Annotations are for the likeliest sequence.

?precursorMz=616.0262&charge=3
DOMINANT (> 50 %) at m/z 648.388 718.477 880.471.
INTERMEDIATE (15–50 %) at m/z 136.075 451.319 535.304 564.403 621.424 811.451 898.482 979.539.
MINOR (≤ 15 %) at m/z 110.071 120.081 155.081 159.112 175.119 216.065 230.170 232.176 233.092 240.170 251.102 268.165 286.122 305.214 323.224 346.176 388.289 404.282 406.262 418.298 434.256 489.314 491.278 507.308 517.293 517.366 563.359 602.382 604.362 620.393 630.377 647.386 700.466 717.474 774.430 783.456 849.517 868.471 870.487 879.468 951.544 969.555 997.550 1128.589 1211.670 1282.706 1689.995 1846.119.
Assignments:
451.32  y(1)
564.40  y(2)
621.42  y(3)
718.48  y(4)
849.52  y(5)
434.26  b(1)
535.30  b(2)
648.39  b(3)
811.45  b(4)
898.48  b(5)
997.55  b(6)
1128.59  b(7)
700.47  y(4)-H2O
647.39  y(9)-H2O^2+
517.29  b(2)-H2O
630.38  b(3)-H2O
880.47  b(5)-H2O
979.54  b(6)-H2O
406.26  a(1)
507.31  a(2)
620.39  a(3)
783.46  a(4)
870.49  a(5)
969.56  a(6)
155.08  internal-PG
233.09  internal-YS-H2O
251.10  internal-YS
268.17  internal-PGL
286.12  internal-MPG
136.08  imm. Y
305.21  tag ion
Top candidate: (tmtpro)-ETLYSVMPGLK(tmtpro)
P(correct): 99%
Molecular formula: C72[13C]14H142N14[15N]4O23S
Calculated monoisotopic mass: 1845.0567 Da
Intensity explained: 91%
Cleavages seen: 10 of 10
Source protein: Inter-alpha-trypsin inhibitor heavy chain H4 (ITIH4, Q3T052)
Taxon: Bos taurus
Measured neutral mass: 1845.057 Da
Residues whose order the peaks leave open: none

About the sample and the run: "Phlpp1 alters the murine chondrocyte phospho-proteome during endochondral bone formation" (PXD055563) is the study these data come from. Sample source (organism): Mus musculus. Conditions of this sample: material: chondrocytes; extract: total protein (unenriched); fraction: 03. Peptides were generated by digestion with trypsin. Spectra were acquired on Orbitrap Fusion Lumos.